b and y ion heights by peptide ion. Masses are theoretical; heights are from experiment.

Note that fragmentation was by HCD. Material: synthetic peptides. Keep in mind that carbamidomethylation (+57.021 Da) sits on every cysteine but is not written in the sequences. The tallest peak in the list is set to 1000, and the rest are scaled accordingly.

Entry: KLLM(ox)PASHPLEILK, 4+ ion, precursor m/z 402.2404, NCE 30
355.270, int 1000 (b3+)
712.460, int 480 (y6+)
552.815, int 370 (b10++)
147.113, int 290 (y1+)
356.734, int 270 (y6++)
502.306, int 220 (b4+)
260.197, int 150 (y2+)
425.263, int 110 (y7++)
468.779, int 100 (y8++)
504.298, int 100 (y9++)
615.408, int 100 (y5+)
242.186, int 90 (b2+)
251.657, int 70 (b4++)
373.281, int 70 (y3+)
936.551, int 70 (y8+)
368.879, int 40 (b10+++)
849.519, int 30 (y7+)
1007.588, int 30 (y9+)
617.337, int 20 (b11++)

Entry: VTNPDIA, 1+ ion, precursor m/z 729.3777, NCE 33
415.219, int 1000 (y4+)
527.246, int 240 (b5+)
315.166, int 220 (b3+)
203.139, int 200 (y2+)
201.123, int 160 (b2+)
412.219, int 130 (b4+)
640.330, int 80 (b6+)
318.166, int 60 (y3+)
529.262, int 50 (y5+)

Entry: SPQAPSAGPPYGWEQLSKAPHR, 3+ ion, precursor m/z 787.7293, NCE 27
989.500, int 1000 (y18++)
833.428, int 256 (y14++)
384.188, int 233 (b4+)
1025.019, int 233 (y19++)
861.939, int 209 (y15++)
409.231, int 116 (y3+)
313.151, int 93 (b3+)
175.119, int 70 (y1+)
480.268, int 70 (y4+)
695.395, int 70 (y6+)
941.460, int 70 (b18++)
185.092, int 47 (b2+)
897.458, int 47 (y16++)
936.537, int 47 (y8+)
940.974, int 47 (y17++)
808.479, int 23 (y7+)
1089.048, int 23 (y20++)
1308.681, int 23 (y11+)
1568.797, int 23 (y13+)

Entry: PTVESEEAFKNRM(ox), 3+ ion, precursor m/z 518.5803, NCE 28
678.317, int 1000 (y11++)
728.840, int 910 (y12++)
628.782, int 480 (y10++)
199.108, int 380 (b2+)
564.261, int 300 (y9++)
391.703, int 130 (y6++)
436.197, int 130 (y3+)
456.224, int 100 (y7++)
166.053, int 90 (y1+)
356.184, int 80 (y5++)
711.361, int 80 (y5+)
427.219, int 60 (b4+)
782.398, int 50 (y6+)
298.176, int 40 (b3+)
520.745, int 40 (y8++)
772.336, int 40 (b7+)
282.650, int 30 (y4++)
643.293, int 30 (b6+)
843.373, int 30 (b8+)
1127.515, int 30 (y9+)
322.154, int 20 (y2+)
514.251, int 20 (b5+)
911.440, int 20 (y7+)
1256.558, int 20 (y10+)

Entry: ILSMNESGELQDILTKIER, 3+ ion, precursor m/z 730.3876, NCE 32
981.994, int 1000 (y17++)
227.175, int 720 (b2+)
751.415, int 561 (y13++)
872.957, int 524 (y15++)
759.472, int 476 (y6+)
646.388, int 463 (y5+)
987.583, int 439 (y8+)
1115.642, int 415 (y9+)
175.119, int 305 (y1+)
872.556, int 305 (y7+)
314.207, int 293 (b3+)
417.246, int 268 (y3+)
707.899, int 268 (y12++)
545.341, int 232 (y4+)
1228.726, int 219 (y10+)
304.162, int 195 (y2+)
815.936, int 195 (y14++)
1414.790, int 171 (y12+)
938.478, int 159 (y16++)
1501.822, int 159 (y13+)
614.867, int 146 (y10++)
1038.536, int 110 (y18++)
436.782, int 61 (y7++)
558.325, int 61 (y9++)
679.388, int 61 (y11++)
1357.769, int 49 (y11+)
380.240, int 37 (y6++)
494.295, int 37 (y8++)
688.333, int 37 (b6+)
323.698, int 24 (y5++)

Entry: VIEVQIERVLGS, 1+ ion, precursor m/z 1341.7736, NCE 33
1000.579, int 1000 (y9+)
531.325, int 890 (y5+)
342.202, int 670 (b3+)
569.329, int 640 (b5+)
967.557, int 580 (b8+)
441.271, int 430 (b4+)
682.413, int 390 (b6+)
213.160, int 300 (b2+)
1236.731, int 300 (b11+)
1179.710, int 170 (b10+)
660.367, int 160 (y6+)
773.452, int 130 (y7+)
1066.625, int 120 (b9+)
901.510, int 100 (y8+)

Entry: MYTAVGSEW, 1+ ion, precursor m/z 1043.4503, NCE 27
467.196, int 1000 (b4+)
577.262, int 676 (y5+)
396.159, int 634 (b3+)
566.264, int 521 (b5+)
295.111, int 352 (b2+)
623.286, int 225 (b6+)
648.299, int 225 (y6+)
478.193, int 211 (y4+)
205.097, int 183 (y1+)
710.318, int 155 (b7+)
334.140, int 141 (y2+)
749.346, int 127 (y7+)